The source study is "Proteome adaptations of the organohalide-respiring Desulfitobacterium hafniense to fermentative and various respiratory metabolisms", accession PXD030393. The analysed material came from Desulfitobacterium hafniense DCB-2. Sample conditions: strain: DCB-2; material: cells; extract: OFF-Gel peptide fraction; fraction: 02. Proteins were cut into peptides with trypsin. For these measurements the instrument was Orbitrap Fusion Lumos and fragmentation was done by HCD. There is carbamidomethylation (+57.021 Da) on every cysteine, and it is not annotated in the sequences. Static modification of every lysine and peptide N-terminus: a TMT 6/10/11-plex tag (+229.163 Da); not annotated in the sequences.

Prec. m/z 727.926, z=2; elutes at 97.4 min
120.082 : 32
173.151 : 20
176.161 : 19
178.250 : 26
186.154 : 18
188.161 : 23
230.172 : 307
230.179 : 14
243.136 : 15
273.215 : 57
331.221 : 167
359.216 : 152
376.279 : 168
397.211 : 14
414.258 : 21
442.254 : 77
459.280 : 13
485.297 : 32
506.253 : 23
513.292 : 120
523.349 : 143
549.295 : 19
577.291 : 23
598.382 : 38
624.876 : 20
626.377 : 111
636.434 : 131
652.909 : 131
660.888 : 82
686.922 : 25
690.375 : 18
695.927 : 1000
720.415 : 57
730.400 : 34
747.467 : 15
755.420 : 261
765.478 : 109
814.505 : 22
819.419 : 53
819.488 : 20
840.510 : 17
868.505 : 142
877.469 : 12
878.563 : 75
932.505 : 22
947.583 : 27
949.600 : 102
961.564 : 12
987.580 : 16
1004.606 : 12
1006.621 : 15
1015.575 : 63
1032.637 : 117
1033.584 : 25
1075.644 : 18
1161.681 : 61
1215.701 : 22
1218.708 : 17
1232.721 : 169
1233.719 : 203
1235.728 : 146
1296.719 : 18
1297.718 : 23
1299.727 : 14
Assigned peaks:
- 376.279: y1
- 523.349: y2
- 636.434: y3
- 765.478: y4
- 878.563: y5
- 949.600: y6
- 359.216: b1
- 506.253: b2
- 577.291: b3
- 690.375: b4
- 819.419: b5
- 932.505: b6
- 747.467: y4-H2O
- 1032.637: y7-CH4SO
- 442.254: b2-CH4SO
- 513.292: b3-CH4SO
- 626.377: b4-CH4SO
- 755.420: b5-CH4SO
- 868.505: b6-CH4SO
- 1015.575: b7-CH4SO
- 331.221: a1
- 549.295: a3
- 695.927: precursor-CH4SO++
- 120.082: imm F
- 230.172: tag ion
Candidate peptides:
1) EM(ox)ALELFK 0.99
Modified residues: oxidation on M2; Matched intensity: 69%; Bond coverage: 7 of 7